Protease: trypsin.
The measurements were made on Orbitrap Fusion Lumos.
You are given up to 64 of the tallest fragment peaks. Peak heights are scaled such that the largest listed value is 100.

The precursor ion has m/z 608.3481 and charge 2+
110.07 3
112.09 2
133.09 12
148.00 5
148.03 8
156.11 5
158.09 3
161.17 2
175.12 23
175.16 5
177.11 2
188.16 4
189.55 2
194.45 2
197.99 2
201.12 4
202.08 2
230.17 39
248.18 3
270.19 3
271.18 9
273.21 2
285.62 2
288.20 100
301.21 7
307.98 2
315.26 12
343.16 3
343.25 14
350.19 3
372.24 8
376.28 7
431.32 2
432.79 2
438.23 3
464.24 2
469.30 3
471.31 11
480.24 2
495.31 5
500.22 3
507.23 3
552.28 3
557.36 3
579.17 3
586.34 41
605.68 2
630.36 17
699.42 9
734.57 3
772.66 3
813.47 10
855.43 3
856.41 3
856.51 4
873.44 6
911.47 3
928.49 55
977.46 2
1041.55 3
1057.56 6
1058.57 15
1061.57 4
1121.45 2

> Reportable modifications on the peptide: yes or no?
Yes, a TMT 6/10/11-plex tag on the N-terminus.

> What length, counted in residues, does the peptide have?
Its length is 8 residues.

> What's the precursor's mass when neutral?
(m/z − 1.00728) × 2 = 1214.682 Da.

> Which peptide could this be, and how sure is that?
[TMT6plex]-LQDLNDLR
How sure: 99%
Other possibilities: none in contention

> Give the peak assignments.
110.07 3 none
112.09 2 Imm-R-NH3
133.09 12 none
148.00 5 none
148.03 8 none
156.11 5 none
158.09 3 y1-NH3
161.17 2 none
175.12 23 y1
175.16 5 none
177.11 2 none
188.16 4 none
189.55 2 none
194.45 2 none
197.99 2 none
201.12 4 none
202.08 2 none
230.17 39 tag ion
248.18 3 none
270.19 3 y2-H2O
271.18 9 y2-NH3
273.21 2 none
285.62 2 none
288.20 100 y2
301.21 7 none
307.98 2 none
315.26 12 a1
343.16 3 internal-DLN
343.25 14 b1
350.19 3 none
372.24 8 none
376.28 7 none
431.32 2 none
432.79 2 none
438.23 3 none
464.24 2 none
469.30 3 none
471.31 11 b2
480.24 2 none
495.31 5 none
500.22 3 none
507.23 3 none
552.28 3 none
557.36 3 none
579.17 3 none
586.34 41 b3
605.68 2 none
630.36 17 y5
699.42 9 b4
734.57 3 none
772.66 3 none
813.47 10 b5
855.43 3 y7-H2O
856.41 3 y7-NH3
856.51 4 none
873.44 6 y7
911.47 3 b6-NH3
928.49 55 b6
977.46 2 none
1041.55 3 none
1057.56 6 none
1058.57 15 none
1061.57 4 none
1121.45 2 none

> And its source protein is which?
Protein Hook homolog 1 (Hook1, Q8BIL5), residues 330 to 337.

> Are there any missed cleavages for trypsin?
There are none.